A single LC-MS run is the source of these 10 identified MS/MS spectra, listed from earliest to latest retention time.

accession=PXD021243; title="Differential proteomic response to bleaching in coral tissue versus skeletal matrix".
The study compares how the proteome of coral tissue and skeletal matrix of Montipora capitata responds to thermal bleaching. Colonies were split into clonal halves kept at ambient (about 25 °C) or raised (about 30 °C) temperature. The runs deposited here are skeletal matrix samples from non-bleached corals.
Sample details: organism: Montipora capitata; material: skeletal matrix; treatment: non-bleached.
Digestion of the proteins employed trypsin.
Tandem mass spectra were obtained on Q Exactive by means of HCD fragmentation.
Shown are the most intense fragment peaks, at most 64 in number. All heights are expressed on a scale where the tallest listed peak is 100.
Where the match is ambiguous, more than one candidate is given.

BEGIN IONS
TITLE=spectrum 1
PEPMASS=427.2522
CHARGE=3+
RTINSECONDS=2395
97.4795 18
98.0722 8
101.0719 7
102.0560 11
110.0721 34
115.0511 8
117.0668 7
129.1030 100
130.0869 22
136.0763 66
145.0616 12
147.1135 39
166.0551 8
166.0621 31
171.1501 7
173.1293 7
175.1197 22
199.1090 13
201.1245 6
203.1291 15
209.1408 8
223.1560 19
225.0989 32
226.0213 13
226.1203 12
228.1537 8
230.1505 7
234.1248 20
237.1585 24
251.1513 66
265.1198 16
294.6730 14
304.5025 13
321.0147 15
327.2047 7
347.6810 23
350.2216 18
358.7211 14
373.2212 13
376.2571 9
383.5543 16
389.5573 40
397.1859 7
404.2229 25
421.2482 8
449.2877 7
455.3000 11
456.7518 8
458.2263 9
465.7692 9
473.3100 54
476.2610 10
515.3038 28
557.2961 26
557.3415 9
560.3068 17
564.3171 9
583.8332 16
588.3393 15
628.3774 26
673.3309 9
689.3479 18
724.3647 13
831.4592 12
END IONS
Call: LHVVDKDPTKK (confidence 0.99)
Molecular formula: C57H98N16O17; Share of listed intensity explained: 52%; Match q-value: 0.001; Neutral mass: 1278.735 Da; Order not shown by the fragments: T9-K10
Ions assigned: y1 = 147.1135; y3 = 376.2571; y4 = 473.3100; y4^2 = 237.1585; y5 = 588.3393; y5^2 = 294.6730; y6^2 = 358.7211; y7 = 831.4592; y8^2 = 465.7692; y9^2 = 515.3038; y10^2 = 583.8332; y10^3 = 389.5573; b2 = 251.1513; b3 = 350.2216; b4 = 449.2877; b5 = 564.3171; b7^2 = 404.2229; y1-18 = 129.1030; y1-17 = 130.0869; y4-18 = 455.3000; y4-18^2 = 228.1537; a2 = 223.1560; precursor-18^3 = 421.2482; int PTK = 327.2047; int VDKD = 458.2263; imm. H = 110.0721

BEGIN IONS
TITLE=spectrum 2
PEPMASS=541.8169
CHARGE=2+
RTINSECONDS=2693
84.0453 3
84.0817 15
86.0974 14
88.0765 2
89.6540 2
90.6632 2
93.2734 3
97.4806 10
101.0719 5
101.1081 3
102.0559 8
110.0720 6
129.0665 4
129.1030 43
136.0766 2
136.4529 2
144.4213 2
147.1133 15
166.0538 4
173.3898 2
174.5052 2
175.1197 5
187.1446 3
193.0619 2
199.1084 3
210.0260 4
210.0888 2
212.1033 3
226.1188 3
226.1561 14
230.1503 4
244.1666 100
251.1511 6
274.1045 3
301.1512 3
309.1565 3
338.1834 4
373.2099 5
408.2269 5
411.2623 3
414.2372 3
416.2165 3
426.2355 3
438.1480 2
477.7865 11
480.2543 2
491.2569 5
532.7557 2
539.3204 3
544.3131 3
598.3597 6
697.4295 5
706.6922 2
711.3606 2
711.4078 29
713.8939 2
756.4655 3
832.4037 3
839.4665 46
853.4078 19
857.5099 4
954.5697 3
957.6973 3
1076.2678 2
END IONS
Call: GAPTVLKGDPK (confidence 0.99)
Molecular formula: C48H83N13O15; Share of listed intensity explained: 64%; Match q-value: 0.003; Neutral mass: 1081.619 Da; Order not shown by the fragments: G1-A2, G8-D9
Ions assigned: y1 = 147.1133; y2 = 244.1666; y4 = 416.2165; y5 = 544.3131; y7 = 756.4655; y8 = 857.5099; y9 = 954.5697; y9^2 = 477.7865; b2 = 129.0665; b3 = 226.1188; b5 = 426.2355; b6 = 539.3204; b9 = 839.4665; y1-18 = 129.1030; y2-18 = 226.1561; b4-18 = 309.1565; b5-18 = 408.2269; a2 = 101.0719; int PT = 199.1084; int KGD = 301.1512; int PTVL = 411.2623; int LKGD = 414.2372; imm. K-17 = 84.0817; imm. L/I = 86.0974; imm. K = 101.1081

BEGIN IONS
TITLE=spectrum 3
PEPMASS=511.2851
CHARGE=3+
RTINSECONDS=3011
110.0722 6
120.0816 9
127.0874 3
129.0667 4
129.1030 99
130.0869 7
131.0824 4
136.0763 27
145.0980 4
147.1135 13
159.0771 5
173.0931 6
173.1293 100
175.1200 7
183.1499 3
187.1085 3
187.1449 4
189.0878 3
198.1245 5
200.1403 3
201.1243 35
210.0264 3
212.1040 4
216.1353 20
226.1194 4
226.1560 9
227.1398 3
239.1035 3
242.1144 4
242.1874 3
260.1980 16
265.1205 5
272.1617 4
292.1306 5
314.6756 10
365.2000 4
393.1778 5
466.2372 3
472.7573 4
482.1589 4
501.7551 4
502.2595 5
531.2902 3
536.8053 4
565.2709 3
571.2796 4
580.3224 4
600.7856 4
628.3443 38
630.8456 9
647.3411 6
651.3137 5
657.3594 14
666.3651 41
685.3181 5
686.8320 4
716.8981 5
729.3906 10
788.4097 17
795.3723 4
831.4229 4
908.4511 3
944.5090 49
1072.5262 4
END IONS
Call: SLATSKPTVNSADLK (confidence 0.99)
Molecular formula: C65H114N18O24; Share of listed intensity explained: 65%; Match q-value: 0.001; Neutral mass: 1530.833 Da; Order not shown by the fragments: S1-L2, P7-V9, N10-D13
Ions assigned: y1 = 147.1135; y2 = 260.1980; y6 = 647.3411; y9 = 944.5090; y9^2 = 472.7573; y10^2 = 536.8053; y11^2 = 580.3224; y12^2 = 630.8456; y13^2 = 666.3651; b2 = 201.1243; b3 = 272.1617; y1-18 = 129.1030; y1-17 = 130.0869; y2-18 = 242.1874; y13-18^2 = 657.3594; a2 = 173.1293; int SA-28 = 131.0824; int AT-28 = 145.0980; int SA = 159.0771; int AT = 173.0931; int TS = 189.0878; int SK-18 = 198.1245; int SK = 216.1353; int KP = 226.1560

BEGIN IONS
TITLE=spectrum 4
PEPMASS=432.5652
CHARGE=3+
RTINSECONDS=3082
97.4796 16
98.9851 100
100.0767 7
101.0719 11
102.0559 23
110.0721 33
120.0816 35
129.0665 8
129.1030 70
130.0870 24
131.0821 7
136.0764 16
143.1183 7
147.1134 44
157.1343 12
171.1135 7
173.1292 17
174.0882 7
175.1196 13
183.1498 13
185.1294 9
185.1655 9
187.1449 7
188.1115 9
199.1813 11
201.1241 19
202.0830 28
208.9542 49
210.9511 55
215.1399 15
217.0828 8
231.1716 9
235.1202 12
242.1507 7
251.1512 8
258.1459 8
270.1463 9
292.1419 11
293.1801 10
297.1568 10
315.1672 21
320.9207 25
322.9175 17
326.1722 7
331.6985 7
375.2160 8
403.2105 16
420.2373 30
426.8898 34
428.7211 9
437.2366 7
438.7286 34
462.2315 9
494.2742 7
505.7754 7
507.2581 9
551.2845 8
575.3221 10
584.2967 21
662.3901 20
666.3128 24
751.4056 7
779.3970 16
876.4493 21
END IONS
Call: KGPHPLDQFEK (confidence 0.99)
Molecular formula: C59H90N16O17; Share of listed intensity explained: 43%; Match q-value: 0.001; Neutral mass: 1294.674 Da; Order not shown by the fragments: G2-P3, F9-E10
Ions assigned: y1 = 147.1134; y4 = 551.2845; y5 = 666.3128; y6 = 779.3970; y7 = 876.4493; y7^2 = 438.7286; y8^2 = 507.2581; y10^2 = 584.2967; b4 = 420.2373; b8^2 = 437.2366; y1-18 = 129.1030; y1-17 = 130.0870; y2-18 = 258.1459; b4-17 = 403.2105; b8-17^2 = 428.7211; precursor-17^3 = 426.8898; int GPH = 292.1419; int PLD = 326.1722; imm. Q = 101.0719; imm. E = 102.0559; imm. H = 110.0721; imm. F = 120.0816

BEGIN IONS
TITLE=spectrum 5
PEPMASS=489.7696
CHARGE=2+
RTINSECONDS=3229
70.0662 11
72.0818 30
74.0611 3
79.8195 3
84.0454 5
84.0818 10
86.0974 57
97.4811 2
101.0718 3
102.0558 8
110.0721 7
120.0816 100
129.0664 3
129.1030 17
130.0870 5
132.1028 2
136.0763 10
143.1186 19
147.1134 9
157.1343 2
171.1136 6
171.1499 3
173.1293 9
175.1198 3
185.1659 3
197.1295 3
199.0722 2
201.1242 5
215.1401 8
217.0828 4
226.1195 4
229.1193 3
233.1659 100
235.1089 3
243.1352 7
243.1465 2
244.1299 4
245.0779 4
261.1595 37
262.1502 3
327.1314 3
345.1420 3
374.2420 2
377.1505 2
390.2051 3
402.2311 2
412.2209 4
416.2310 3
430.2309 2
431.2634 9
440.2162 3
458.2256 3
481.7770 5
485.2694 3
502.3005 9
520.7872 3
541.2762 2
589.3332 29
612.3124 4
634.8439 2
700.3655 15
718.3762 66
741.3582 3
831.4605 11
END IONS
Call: FLESAGINK (confidence 0.99)
Molecular formula: C44H71N11O14; Share of listed intensity explained: 79%; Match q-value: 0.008; Neutral mass: 977.525 Da; Order not shown by the fragments: none
Ions assigned: y1 = 147.1134; y3 = 374.2420; y4 = 431.2634; y5 = 502.3005; y6 = 589.3332; y8 = 831.4605; y8^2 = 416.2310; b2 = 261.1595; b3 = 390.2051; b7 = 718.3762; y1-18 = 129.1030; y1-17 = 130.0870; y2-18 = 243.1465; y2-17 = 244.1299; y5-17 = 485.2694; b7-18 = 700.3655; a2 = 233.1659; int AG-28 = 101.0718; int AG = 129.0664; int GI-28 = 143.1186; int GI = 171.1136; int ES-18 = 199.0722; int LE-28 = 215.1401; int ES = 217.0828; int LE = 243.1352; int ESAG = 345.1420; imm. E-18 = 84.0454; imm. K-17 = 84.0818; imm. L/I = 86.0974; imm. E = 102.0558; imm. F = 120.0816

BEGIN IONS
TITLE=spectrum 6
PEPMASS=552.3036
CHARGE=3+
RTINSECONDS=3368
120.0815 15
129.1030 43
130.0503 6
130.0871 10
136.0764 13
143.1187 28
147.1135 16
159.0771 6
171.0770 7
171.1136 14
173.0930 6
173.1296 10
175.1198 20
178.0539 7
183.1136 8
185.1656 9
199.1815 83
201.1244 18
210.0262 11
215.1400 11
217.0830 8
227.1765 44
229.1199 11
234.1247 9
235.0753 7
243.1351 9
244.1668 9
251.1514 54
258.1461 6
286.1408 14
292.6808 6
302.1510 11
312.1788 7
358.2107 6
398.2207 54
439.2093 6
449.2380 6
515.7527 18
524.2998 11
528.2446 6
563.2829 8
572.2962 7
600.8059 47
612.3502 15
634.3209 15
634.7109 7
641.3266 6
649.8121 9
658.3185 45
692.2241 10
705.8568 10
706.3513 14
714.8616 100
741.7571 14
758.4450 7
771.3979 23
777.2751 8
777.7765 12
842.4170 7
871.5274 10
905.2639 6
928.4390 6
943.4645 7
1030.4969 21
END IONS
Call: LLLDGISTAHANHHR (confidence 0.90)
Molecular formula: C71H115N25O21; Share of listed intensity explained: 57%; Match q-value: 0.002; Neutral mass: 1653.889 Da; Order not shown by the fragments: A9-H10
Ions assigned: y1 = 175.1198; y2 = 312.1788; y3 = 449.2380; y4 = 563.2829; y5 = 634.3209; y7 = 842.4170; y8 = 943.4645; y9 = 1030.4969; y9^2 = 515.7527; y10^2 = 572.2962; y11^2 = 600.8059; y12^2 = 658.3185; y13^2 = 714.8616; y14^2 = 771.3979; b2 = 227.1765; y12-17^2 = 649.8121; y13-18^2 = 705.8568; y13-17^2 = 706.3513; a2 = 199.1815; int GI-28 = 143.1187; int GI = 171.1136; int TA = 173.0930; int IS-28 = 173.1296; int IS-18 = 183.1136; int IS = 201.1244; int LD = 229.1199; int GIS = 258.1461; int LDG = 286.1408

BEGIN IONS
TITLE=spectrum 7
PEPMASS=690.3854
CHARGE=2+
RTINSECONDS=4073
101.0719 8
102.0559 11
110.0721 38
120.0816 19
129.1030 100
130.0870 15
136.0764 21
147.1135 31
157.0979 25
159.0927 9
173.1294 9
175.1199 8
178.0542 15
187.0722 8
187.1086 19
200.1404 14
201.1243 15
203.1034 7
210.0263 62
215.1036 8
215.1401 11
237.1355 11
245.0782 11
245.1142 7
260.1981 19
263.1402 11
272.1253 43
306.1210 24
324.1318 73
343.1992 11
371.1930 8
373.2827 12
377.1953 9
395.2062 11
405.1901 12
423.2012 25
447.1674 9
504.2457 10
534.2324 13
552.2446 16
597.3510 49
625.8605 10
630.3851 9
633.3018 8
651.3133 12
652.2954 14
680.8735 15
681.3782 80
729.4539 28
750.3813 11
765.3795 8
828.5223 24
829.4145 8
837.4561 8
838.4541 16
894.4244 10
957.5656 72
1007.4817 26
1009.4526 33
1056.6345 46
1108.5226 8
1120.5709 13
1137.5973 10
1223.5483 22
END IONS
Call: EGHVEVVQELLK (confidence 0.99)
Molecular formula: C61H102N16O20; Share of listed intensity explained: 63%; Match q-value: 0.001; Neutral mass: 1378.756 Da; Order not shown by the fragments: Q8-E9
Ions assigned: y1 = 147.1135; y2 = 260.1981; y3 = 373.2827; y5 = 630.3851; y6 = 729.4539; y7 = 828.5223; y8 = 957.5656; y9 = 1056.6345; y10^2 = 597.3510; y11^2 = 625.8605; b2 = 187.0722; b3 = 324.1318; b4 = 423.2012; b5 = 552.2446; b6 = 651.3133; b7 = 750.3813; b9 = 1007.4817; b9^2 = 504.2457; b10 = 1120.5709; y1-18 = 129.1030; y1-17 = 130.0870; b3-18 = 306.1210; b4-18 = 405.1901; b5-18 = 534.2324; b6-18 = 633.3018; a1 = 102.0559; a4 = 395.2062; precursor-18^2 = 681.3782; int HV = 237.1355; int QEL = 371.1930; imm. Q = 101.0719; imm. H = 110.0721

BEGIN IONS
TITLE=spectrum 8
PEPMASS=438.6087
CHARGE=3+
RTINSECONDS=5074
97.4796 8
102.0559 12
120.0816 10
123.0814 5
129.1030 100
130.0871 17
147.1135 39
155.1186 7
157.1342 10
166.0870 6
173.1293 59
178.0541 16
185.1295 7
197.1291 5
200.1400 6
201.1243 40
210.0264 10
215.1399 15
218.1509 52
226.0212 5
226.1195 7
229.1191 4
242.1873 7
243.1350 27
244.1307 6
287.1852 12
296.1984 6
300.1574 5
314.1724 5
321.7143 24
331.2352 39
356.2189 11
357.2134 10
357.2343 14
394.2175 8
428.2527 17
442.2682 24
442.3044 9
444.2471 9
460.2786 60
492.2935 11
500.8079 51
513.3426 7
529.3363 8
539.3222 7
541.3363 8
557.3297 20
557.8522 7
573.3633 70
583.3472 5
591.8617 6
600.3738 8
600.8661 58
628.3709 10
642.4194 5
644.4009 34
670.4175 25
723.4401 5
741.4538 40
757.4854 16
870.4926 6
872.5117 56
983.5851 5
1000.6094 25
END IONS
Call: LSIKDLALELAK (confidence 0.99)
Molecular formula: C60H108N14O18; Share of listed intensity explained: 86%; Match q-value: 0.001; Neutral mass: 1312.804 Da; Order not shown by the fragments: none
Ions assigned: y1 = 147.1135; y2 = 218.1509; y3 = 331.2352; y4 = 460.2786; y5 = 573.3633; y5^2 = 287.1852; y6 = 644.4009; y7 = 757.4854; y8 = 872.5117; y9 = 1000.6094; y9^2 = 500.8079; y11^2 = 600.8661; b2 = 201.1243; b4 = 442.3044; b5 = 557.3297; b6 = 670.4175; b7 = 741.4538; b9 = 983.5851; b9^2 = 492.2935; y1-18 = 129.1030; y1-17 = 130.0871; y2-18 = 200.1400; y4-18 = 442.2682; y11-18^2 = 591.8617; b3-18 = 296.1984; b5-18 = 539.3222; b7-18 = 723.4401; a2 = 173.1293; a5 = 529.3363; a6 = 642.4194; int LA-28 = 157.1342; int LA = 185.1295; int LE-28 = 215.1399; int DL = 229.1191; int IK = 242.1873; int LE = 243.1350; int KD = 244.1307; int DLA = 300.1574; int ALE = 314.1724; int LEL = 356.2189; int IKD = 357.2134; int KDLA = 428.2527; int SIKD = 444.2471; imm. E = 102.0559

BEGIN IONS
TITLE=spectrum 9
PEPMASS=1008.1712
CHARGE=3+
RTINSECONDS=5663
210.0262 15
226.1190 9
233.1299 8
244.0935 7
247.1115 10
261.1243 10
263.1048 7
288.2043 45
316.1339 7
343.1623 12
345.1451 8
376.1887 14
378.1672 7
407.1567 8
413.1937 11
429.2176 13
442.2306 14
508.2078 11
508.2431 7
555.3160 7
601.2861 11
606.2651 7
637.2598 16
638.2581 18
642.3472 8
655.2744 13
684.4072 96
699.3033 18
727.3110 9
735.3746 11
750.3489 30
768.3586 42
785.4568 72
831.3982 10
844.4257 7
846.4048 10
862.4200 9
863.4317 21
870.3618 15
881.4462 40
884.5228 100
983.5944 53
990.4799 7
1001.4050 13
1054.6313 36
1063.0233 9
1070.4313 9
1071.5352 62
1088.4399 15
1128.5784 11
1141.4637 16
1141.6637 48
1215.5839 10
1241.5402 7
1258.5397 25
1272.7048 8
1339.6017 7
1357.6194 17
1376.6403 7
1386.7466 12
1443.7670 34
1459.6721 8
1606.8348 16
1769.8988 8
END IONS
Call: TYQDFLIPSSTYYGGGMSAVVTPIADIR (confidence 0.99)
Molecular formula: C137H208N32O43S; Share of listed intensity explained: 68%; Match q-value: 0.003; Neutral mass: 3021.492 Da; Order not shown by the fragments: T1-D4, P8-T11, P23-D26, I27-R28
Ions assigned: y2 = 288.2043; y6 = 684.4072; y7 = 785.4568; y8 = 884.5228; y9 = 983.5944; y10 = 1054.6313; y11 = 1141.6637; y12 = 1272.7048; y14 = 1386.7466; y15 = 1443.7670; y16 = 1606.8348; y17 = 1769.8988; y21^2 = 1071.5352; b4 = 508.2078; b5 = 655.2744; b6 = 768.3586; b7 = 881.4462; y21-17^2 = 1063.0233; b2-18 = 247.1115; b5-18 = 637.2598; b6-18 = 750.3489; b7-18 = 863.4317; int QD = 244.0935; int DF = 263.1048; int DFL = 376.1887; int YQD = 407.1567; int PSSTYY = 699.3033

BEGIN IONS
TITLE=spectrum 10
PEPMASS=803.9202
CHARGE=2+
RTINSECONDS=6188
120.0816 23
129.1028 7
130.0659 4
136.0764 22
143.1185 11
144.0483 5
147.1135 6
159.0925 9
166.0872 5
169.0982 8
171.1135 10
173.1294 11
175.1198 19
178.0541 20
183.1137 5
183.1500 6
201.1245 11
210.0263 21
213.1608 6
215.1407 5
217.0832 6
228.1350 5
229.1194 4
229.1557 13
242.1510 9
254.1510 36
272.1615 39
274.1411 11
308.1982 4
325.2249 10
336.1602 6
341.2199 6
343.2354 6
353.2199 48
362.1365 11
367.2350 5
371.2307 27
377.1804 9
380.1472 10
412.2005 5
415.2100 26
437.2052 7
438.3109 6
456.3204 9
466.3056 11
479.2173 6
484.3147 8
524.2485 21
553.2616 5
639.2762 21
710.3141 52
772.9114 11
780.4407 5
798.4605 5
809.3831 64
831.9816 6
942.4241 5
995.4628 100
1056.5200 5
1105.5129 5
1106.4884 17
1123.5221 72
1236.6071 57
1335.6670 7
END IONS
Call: GLTVLQWVADFSDR (confidence 0.99)
Molecular formula: C73H111N19O22; Share of listed intensity explained: 74%; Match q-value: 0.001; Neutral mass: 1605.826 Da; Order not shown by the fragments: G1-L2, S12-D13
Ions assigned: y1 = 175.1198; y3 = 377.1804; y4 = 524.2485; y5 = 639.2762; y6 = 710.3141; y7 = 809.3831; y8 = 995.4628; y9 = 1123.5221; y10 = 1236.6071; y11 = 1335.6670; b2 = 171.1135; b3 = 272.1615; b4 = 371.2307; b5 = 484.3147; b7 = 798.4605; y9-18 = 1105.5129; y9-17 = 1106.4884; y9-18^2 = 553.2616; b3-18 = 254.1510; b4-18 = 353.2199; b5-18 = 466.3056; b7-18 = 780.4407; a2 = 143.1185; a4 = 343.2354; a5 = 456.3204; int TV-28 = 173.1294; int TV-18 = 183.1137; int TV = 201.1245; int VL = 213.1608; int LT = 215.1407; int LQ = 242.1510; int VLQ = 341.2199; imm. F = 120.0816; imm. W = 159.0925